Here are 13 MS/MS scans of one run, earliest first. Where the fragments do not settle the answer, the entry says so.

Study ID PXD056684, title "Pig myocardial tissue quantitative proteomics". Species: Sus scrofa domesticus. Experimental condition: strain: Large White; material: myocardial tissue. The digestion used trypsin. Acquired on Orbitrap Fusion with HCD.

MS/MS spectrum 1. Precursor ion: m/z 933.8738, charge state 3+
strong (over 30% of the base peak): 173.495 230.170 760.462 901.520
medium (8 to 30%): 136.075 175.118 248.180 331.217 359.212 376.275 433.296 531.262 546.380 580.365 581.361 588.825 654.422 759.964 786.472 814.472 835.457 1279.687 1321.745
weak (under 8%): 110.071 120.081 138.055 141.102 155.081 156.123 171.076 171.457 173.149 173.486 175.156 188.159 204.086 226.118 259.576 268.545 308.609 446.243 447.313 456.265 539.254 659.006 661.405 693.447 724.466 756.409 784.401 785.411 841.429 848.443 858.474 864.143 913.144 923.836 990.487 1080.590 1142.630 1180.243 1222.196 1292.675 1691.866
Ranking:
1. (tmt)-EPHK(tmt)K(tmt)PDPSEC(cam)LLFGK(tmt) selected as M+1, probability 0.99
Share of listed intensity explained: 43%
Backbone bonds with an ion: 8 of 15
Identified fragments:
ion	m/z
H immonium	110.071
F immonium	120.081
cleaved tag	230.170
a1	331.217
b1	359.212
y1	376.275
y2	433.296
b2	456.265
y3	580.365
b5²⁺	654.422
y4	693.447
b7²⁺	760.462
y9	1279.687

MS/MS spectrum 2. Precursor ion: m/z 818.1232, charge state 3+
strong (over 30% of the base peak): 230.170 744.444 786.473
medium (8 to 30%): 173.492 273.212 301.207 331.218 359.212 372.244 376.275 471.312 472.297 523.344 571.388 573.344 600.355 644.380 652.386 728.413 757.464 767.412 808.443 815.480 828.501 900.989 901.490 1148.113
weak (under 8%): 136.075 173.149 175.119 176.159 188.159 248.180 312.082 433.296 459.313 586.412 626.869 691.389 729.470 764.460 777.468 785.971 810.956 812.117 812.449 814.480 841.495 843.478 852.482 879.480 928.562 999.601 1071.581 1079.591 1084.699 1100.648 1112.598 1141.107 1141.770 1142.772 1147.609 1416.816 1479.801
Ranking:
1. (tmt)-AAVEQLTEEQK(tmt)N(deam)EFK(tmt), probability 0.99
Precursor error: +0.5 ppm
Share of listed intensity explained: 36%
Backbone bonds with an ion: 12 of 14
Identified fragments:
ion	m/z
cleaved tag	230.170
a1	273.212
b1	301.207
b2	372.244
y1	376.275
b3	471.312
y2	523.344
b4	600.355
y6²⁺	626.869
y3	652.386
y7²⁺	691.389
b5	728.413
y4	767.412
prec-H2O³⁺	812.117
prec-NH3³⁺	812.449
b6	841.495
b11²⁺	843.478
b12²⁺	900.989
b12²⁺ 13C	901.490
b8	1071.581

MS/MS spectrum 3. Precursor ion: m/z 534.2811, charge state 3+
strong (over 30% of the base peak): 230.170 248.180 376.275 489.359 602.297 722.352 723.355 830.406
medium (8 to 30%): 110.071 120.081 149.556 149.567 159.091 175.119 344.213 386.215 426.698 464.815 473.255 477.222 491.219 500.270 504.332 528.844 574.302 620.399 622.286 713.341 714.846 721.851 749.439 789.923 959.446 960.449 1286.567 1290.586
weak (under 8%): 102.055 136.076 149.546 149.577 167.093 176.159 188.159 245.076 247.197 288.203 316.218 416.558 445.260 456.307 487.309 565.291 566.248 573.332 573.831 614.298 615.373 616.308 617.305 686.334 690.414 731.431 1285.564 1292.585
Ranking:
1. (tmt)-NEEIDEMIK(tmt) + a sodium ion in place of a proton (+21.982 Da) (site open), probability 0.90
Identified fragments:
ion	m/z
E immonium	102.055
cleaved tag	230.170
a1	316.218
b1	344.213
y1	376.275
a2	445.260
b2	473.255
y2	489.359
y6²⁺	500.270
a3	574.302
b3	602.297
y3	620.399
y4-H2O	731.431
y4	749.439

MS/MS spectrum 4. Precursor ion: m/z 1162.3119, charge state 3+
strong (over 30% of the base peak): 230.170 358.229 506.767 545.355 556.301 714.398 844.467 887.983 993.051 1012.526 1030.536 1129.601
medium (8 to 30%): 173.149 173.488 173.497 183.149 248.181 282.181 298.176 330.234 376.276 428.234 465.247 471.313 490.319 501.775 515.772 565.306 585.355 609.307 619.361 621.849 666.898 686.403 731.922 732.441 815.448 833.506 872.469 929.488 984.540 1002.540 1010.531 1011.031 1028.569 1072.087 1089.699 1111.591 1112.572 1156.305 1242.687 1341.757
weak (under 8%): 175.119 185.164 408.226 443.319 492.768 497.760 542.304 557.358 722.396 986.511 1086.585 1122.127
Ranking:
1. (tmt)-QLNETGGTVLVSAPISPEEQDK(tmt)IENK(tmt) selected as M+1, probability 0.99
Share of listed intensity explained: 70%
Backbone bonds with an ion: 21 of 25
Identified fragments:
ion	m/z
cleaved tag	230.170
int(API)	282.181
int(PIS)	298.176
a1	330.234
b1	358.229
y1	376.276
a2	443.319
b2	471.313
y2	490.319
y5²⁺	545.355
a3	557.358
b3	585.355
y3	619.361
y7²⁺	666.898
a4	686.403
b4	714.398
y4	732.441
b5	815.448
y10²⁺	844.467
b6	872.469
y11²⁺	887.983
b7	929.488
y13-NH3²⁺	984.540
y13²⁺	993.051
a8	1002.540
b8-H2O	1012.526
y14²⁺	1028.569
b8	1030.536
y15²⁺	1072.087
y5	1089.699
b9-H2O	1111.591
b9-NH3	1112.572
b9	1129.601
prec-NH3³⁺	1156.305
b10	1242.687
b11	1341.757

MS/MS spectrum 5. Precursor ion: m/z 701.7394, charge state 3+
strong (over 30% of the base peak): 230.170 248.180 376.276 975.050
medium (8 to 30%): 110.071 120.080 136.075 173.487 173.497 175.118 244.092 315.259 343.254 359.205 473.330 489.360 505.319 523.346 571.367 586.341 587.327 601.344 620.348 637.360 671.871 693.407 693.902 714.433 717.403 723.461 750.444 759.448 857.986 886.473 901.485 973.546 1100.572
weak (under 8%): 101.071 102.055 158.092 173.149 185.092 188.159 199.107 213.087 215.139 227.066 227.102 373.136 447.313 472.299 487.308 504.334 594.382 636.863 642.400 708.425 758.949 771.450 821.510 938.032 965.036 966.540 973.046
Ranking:
1. (tmt)-Q(deam)LDEK(tmt)EALISQLTR, probability 0.55
Identified fragments:
ion	m/z
Q immonium	101.071
E immonium	102.055
y1-NH3	158.092
y1	175.118
cleaved tag	230.170
b2	472.299
y5-H2O	586.341
b3	587.327
b7²⁺	637.360
b8²⁺	693.902
b9²⁺	750.444
y11²⁺	758.949
b11²⁺	857.986

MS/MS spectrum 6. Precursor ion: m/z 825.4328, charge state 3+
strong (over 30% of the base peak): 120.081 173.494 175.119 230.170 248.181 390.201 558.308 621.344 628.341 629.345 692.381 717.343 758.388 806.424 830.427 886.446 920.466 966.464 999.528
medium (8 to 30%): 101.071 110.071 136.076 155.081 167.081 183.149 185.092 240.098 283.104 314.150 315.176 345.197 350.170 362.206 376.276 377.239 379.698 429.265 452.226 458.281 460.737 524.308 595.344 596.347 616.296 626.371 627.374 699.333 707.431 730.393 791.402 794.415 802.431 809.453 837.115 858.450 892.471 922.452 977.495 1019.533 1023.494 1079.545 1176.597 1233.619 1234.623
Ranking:
1. (tmt)-AQEAEQLLQGPLGDQYQTVR selected as M+1, probability 0.98
Share of listed intensity explained: 35%
Backbone bonds with an ion: 12 of 19
Identified fragments:
ion	m/z
Q immonium	101.071
Y immonium	136.076
y1	175.119
cleaved tag	230.170
b2	429.265
b3	558.308
b4	629.345
a5	730.393
b5	758.388
y6	794.415
y15²⁺	858.450
b6	886.446
y8	966.464
b7	999.528
y9	1079.545
y10	1176.597
y11	1233.619
y11 13C	1234.623

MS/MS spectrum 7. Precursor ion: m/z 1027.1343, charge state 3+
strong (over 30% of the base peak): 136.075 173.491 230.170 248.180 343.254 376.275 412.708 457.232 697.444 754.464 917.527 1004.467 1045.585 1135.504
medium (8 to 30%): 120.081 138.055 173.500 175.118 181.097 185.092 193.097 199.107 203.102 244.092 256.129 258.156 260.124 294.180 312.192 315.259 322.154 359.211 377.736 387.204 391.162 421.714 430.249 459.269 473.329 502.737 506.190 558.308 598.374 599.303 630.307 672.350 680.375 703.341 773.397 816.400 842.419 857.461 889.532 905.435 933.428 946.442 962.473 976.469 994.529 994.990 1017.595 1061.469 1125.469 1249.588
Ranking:
1. (tmt)-EAQNTC(cam)AMLTTFNEIDMSNIQDM(ox)R selected as M+1, probability 0.85
Share of listed intensity explained: 31%
Backbone bonds with an ion: 11 of 23
Identified fragments:
ion	m/z
F immonium	120.081
y1	175.118
cleaved tag	230.170
y2-CH4SO	258.156
y2	322.154
b1	359.211
b2	430.249
b3	558.308
b4	672.350
b5	773.397
a6	905.435
b6	933.428
y8-CH4SO	946.442
a7	976.469
b7	1004.467
y9-CH4SO	1061.469
y9	1125.469
b8	1135.504

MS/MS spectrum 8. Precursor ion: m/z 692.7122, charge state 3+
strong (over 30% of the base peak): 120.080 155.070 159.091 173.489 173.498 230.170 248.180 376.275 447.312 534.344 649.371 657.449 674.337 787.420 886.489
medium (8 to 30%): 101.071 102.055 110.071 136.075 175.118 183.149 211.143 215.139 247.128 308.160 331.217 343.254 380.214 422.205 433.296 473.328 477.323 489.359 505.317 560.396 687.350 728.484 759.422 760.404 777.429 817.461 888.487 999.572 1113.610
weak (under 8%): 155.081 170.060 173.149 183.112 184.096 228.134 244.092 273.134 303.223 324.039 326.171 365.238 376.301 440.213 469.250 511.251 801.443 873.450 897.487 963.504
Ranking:
1. (tmt)-TPMDLVLNWQN(deam)GTK(tmt), probability 0.99
Precursor error: +1.0 ppm
Share of listed intensity explained: 52%
Backbone bonds with an ion: 11 of 13
Identified fragments:
ion	m/z
Q immonium	101.071
W immonium	159.091
int(LN)	228.134
cleaved tag	230.170
int(QN(deam))	244.092
a1	303.223
b1	331.217
y1	376.275
y5-H2O²⁺	380.214
y2	477.323
y3	534.344
y4	649.371
b4	674.337
a5	759.422
y5-NH3	760.404
y5	777.429
b5	787.420
y13²⁺	873.450
b6	886.489
y6	963.504
b7	999.572
b8	1113.610

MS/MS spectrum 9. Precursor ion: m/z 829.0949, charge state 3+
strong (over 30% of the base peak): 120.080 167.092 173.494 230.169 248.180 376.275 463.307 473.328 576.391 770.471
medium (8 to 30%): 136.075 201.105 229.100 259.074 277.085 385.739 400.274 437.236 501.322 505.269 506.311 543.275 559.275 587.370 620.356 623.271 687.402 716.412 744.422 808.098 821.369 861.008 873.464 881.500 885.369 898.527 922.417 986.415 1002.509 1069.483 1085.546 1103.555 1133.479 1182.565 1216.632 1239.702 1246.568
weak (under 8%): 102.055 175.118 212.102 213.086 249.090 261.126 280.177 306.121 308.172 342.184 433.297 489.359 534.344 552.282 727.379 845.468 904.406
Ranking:
1. (tmt)-M(ox)MDFDTFLPMLQH(cam)ISK(tmt), probability 0.40
2. (tmt)-MM(ox)DFDTFLPMLQH(cam)ISK(tmt), probability 0.35
Localization is not certain.
Identified fragments, assuming the first:
ion	m/z
F immonium	120.080
cleaved tag	230.169
int(LPM)	342.184
y1	376.275
y4²⁺	385.739
y2	463.307
y6²⁺	506.311
b3-CH4SO	559.275
y3	576.391
y8²⁺	620.356
b3	623.271
y4	770.471
b5-CH4SO	821.369
y5-NH3	881.500
b5	885.369
y5	898.527
b6-CH4SO	922.417
b6	986.415
b7-CH4SO	1069.483
b7	1133.479
b8-CH4SO	1182.565
y8	1239.702
b8	1246.568

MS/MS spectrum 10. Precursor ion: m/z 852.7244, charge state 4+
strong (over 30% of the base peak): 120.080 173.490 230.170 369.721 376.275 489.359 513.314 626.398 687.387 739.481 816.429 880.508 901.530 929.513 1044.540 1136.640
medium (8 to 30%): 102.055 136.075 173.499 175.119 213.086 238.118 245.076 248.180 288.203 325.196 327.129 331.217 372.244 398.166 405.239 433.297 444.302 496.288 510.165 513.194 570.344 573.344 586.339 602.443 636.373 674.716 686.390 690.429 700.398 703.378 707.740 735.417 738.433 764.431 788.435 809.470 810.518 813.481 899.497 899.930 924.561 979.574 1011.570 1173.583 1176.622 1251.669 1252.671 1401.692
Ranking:
1. (tmt)-AAPTPAAAVPPPSPGVAPVPTGVFTDIPISN(deam)IR, probability 0.85
Precursor error: -0.5 ppm
Share of listed intensity explained: 21%
Backbone bonds with an ion: 12 of 32
Identified fragments:
ion	m/z
F immonium	120.080
y1	175.119
cleaved tag	230.170
y2	288.203
b2	372.244
b4	570.344
y6	700.398
b6	738.433
b7	809.470
y7	813.481
b8	880.508
y17²⁺	899.497
b9	979.574
y10	1176.622

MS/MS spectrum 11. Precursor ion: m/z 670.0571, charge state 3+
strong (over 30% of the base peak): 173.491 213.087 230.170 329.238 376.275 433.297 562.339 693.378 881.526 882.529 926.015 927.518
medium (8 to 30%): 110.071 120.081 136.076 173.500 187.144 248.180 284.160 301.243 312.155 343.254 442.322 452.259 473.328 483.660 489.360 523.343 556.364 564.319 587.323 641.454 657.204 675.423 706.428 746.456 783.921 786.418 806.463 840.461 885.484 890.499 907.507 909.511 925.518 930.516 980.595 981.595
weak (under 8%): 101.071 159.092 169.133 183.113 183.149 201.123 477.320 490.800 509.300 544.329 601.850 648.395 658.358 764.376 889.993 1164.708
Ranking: unidentified

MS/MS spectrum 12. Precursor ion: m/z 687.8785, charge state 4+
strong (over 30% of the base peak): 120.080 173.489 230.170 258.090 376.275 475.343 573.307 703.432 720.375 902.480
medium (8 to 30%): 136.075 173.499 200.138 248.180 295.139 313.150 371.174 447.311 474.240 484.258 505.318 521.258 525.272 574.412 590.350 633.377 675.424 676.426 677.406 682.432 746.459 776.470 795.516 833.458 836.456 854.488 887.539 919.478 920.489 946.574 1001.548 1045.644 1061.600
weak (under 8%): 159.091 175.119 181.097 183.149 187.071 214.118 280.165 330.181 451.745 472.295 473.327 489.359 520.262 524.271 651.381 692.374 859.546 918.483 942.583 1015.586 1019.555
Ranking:
1. (tmt)-EDVFLSVPC(cam)ILGQN(deam)GISDVVK(tmt), probability 0.90
Precursor error: +1.0 ppm
Share of listed intensity explained: 54%
Backbone bonds with an ion: 12 of 20
Identified fragments:
ion	m/z
F immonium	120.080
cleaved tag	230.170
int(PC(cam))	258.090
int(PC(cam)I)	371.174
y1	376.275
b2	474.240
y2	475.343
int(PC(cam)IL)	484.258
b3	573.307
y3	574.412
b4	720.375
y5	776.470
b5	833.458
b6-H2O	902.480
b6	920.489
y7	946.574
b7-H2O	1001.548
b7	1019.555
y8	1061.600

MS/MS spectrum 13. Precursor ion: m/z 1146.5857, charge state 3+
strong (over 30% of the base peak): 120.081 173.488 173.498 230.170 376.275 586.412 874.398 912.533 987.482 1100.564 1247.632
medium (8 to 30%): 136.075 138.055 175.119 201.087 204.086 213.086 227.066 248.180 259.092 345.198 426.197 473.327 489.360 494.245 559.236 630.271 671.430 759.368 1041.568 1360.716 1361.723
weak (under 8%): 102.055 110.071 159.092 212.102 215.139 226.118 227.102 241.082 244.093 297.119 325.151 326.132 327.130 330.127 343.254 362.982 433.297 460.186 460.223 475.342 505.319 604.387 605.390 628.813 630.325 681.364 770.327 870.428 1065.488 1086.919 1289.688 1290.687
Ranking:
1. (tmt)-DDGLEDLLFLPSGTTDASAFTEPNDPLK(tmt) selected as M+1, probability 0.99
Share of listed intensity explained: 61%
Backbone bonds with an ion: 15 of 27
Identified fragments:
ion	m/z
E immonium	102.055
F immonium	120.081
int(PN)	212.102
int(DP)	213.086
int(EP)	227.102
cleaved tag	230.170
int(PND)	327.130
b1	345.198
y1	376.275
b2	460.223
y2	489.360
int(PSGTTD)	559.236
y3	586.412
b4	630.325
b5	759.368
b6	874.398
y6	912.533
b7	987.482
y7	1041.568
b8	1100.564
b9	1247.632
y9	1289.688
y9 13C	1290.687
b10	1360.716
b10 13C	1361.723